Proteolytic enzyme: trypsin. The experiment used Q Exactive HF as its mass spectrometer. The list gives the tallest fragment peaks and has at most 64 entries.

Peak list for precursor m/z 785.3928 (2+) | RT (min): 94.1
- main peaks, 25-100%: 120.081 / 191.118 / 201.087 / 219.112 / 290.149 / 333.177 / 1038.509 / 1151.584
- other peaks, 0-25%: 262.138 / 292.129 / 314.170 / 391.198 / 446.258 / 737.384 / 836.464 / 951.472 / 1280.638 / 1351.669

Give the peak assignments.
262.138 (y2 +DK) | 333.177 (y3 +A) | 446.258 (y4 +I) | 737.384 (y6 +YQ) | 836.464 (y7 +V) | 951.472 (y8 +D) | 1038.509 (y9 +S) | 1151.584 (y10 +L) | 1280.638 (y11 +E) | 1351.669 (y12 +A) | 219.112 (b2 +AF) | 290.149 (b3 +A) | 191.118 (a2) | 201.087 (int. AE) | 292.129 (int. YQ) | 314.170 (int. AEL) | 391.198 (int. VYQ) | 120.081 (imm(F))

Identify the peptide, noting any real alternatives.
AFAELSDVYQIADK
Probability: 0.99
Competing matches: nothing close

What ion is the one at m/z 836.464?
What appears at m/z 836.464 is y7, namely the last 7 residues (VYQIADK), charge 1+.